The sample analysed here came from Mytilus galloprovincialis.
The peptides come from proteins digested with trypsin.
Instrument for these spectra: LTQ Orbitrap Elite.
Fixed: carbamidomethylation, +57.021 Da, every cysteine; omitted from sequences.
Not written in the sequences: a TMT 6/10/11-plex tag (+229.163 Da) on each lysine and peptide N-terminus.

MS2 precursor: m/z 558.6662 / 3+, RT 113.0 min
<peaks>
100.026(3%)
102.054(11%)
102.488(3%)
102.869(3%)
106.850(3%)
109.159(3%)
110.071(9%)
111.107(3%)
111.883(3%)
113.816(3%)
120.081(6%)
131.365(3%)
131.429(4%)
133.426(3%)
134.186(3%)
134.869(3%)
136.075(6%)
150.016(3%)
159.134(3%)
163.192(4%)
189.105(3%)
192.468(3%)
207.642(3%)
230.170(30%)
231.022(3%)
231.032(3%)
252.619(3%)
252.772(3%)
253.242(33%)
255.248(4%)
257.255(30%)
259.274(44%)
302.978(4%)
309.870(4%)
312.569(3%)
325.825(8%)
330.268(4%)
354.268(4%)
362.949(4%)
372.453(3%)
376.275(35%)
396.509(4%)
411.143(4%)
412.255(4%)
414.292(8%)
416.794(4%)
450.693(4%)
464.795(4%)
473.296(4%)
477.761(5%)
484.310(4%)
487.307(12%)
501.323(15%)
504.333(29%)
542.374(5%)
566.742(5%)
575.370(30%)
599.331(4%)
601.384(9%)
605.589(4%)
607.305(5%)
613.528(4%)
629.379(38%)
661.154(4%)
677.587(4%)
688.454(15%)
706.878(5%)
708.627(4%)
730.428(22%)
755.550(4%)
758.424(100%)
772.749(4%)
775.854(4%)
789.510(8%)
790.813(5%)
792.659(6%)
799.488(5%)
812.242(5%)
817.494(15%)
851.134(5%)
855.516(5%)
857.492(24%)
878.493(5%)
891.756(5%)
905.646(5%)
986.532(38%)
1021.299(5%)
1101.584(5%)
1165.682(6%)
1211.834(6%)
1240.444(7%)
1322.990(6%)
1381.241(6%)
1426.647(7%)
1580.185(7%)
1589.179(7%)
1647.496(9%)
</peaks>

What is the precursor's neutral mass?
Take the m/z, subtract 1.00728, multiply what remains by 3, and you get 1672.977 Da.

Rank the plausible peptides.
LASQEVELAQK
Confidence: 0.99

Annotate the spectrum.
m/z 102.054: imm(E)
m/z 230.170: whole tag
m/z 376.275: y1
m/z 414.292: b2
m/z 487.307: y2-NH3
m/z 501.323: b3
m/z 504.333: y2
m/z 575.370: y3
m/z 601.384: a4
m/z 629.379: b4
m/z 688.454: y4
m/z 730.428: a5
m/z 758.424: b5
m/z 799.488: y5-H2O
m/z 817.494: y5
m/z 857.492: b6
m/z 986.532: b7

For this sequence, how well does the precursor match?
The expected m/z is 558.6661, making the error +0.1 ppm.

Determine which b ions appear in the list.
b2, b3, b4, b5, b6 and b7.

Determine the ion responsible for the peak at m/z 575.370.
The signal at m/z 575.370 is annotated y3: the last 3 residues (AQK), charge 1+.